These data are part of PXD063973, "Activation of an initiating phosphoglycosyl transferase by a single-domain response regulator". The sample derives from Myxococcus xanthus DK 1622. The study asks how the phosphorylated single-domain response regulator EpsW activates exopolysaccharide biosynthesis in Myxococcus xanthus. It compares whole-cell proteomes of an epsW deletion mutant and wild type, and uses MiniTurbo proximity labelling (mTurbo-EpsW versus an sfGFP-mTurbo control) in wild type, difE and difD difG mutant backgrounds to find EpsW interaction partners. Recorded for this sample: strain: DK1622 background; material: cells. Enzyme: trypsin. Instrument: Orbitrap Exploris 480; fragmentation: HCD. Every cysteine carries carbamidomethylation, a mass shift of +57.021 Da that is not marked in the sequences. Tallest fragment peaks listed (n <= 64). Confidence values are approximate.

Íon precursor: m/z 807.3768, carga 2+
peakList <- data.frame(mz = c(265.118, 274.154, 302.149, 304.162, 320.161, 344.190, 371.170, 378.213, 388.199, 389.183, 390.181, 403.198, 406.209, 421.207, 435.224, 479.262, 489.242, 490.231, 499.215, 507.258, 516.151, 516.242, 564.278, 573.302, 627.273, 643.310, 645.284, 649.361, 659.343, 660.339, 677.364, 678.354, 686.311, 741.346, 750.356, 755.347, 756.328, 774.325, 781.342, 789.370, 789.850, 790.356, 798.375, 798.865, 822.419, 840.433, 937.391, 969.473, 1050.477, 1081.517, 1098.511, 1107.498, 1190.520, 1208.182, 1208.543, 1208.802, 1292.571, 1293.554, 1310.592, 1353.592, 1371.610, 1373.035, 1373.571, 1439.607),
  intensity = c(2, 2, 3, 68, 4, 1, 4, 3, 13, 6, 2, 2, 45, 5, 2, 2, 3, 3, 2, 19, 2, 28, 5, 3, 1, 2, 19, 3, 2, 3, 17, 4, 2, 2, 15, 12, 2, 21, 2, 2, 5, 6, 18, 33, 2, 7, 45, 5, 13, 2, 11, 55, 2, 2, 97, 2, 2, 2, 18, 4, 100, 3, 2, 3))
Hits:
  NKYTGLYEEPDER, 0.99
Elemental formula: C70H104N18O26; Explained intensity: 89%; Bond coverage: 10 of 12; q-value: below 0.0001; Protein's organism: Myxococcus xanthus; Residues whose order the peaks leave open: P10-D11, E12-R13
Marked peaks: 265.118 = internal-YT, 304.162 = y2+, 378.213 = a3+, 388.199 = b3-H2O+, 389.183 = b3-NH3+, 406.209 = b3+, 435.224 = internal-YTGL, 479.262 = a4+, 489.242 = b4-H2O+, 490.231 = b4-NH3+, 499.215 = y4-NH3+, 507.258 = b4+, 516.242 = y4+, 564.278 = b5+, 627.273 = y5-H2O+, 645.284 = y5+, 660.339 = b6-NH3+, 677.364 = b6+, 686.311 = y11++, 741.346 = y12-H2O++, 750.356 = y12++, 774.325 = y6+, 798.375 = prec-H2O++, 798.865 = prec-NH3++, 822.419 = b7-H2O+, 840.433 = b7+, 937.391 = y7+, 969.473 = b8+, 1050.477 = y8+, 1098.511 = b9+, 1107.498 = y9+, 1208.543 = y10+, 1292.571 = b11-H2O+, 1293.554 = b11-NH3+, 1310.592 = b11+, 1353.592 = y11-H2O+, 1371.610 = y11+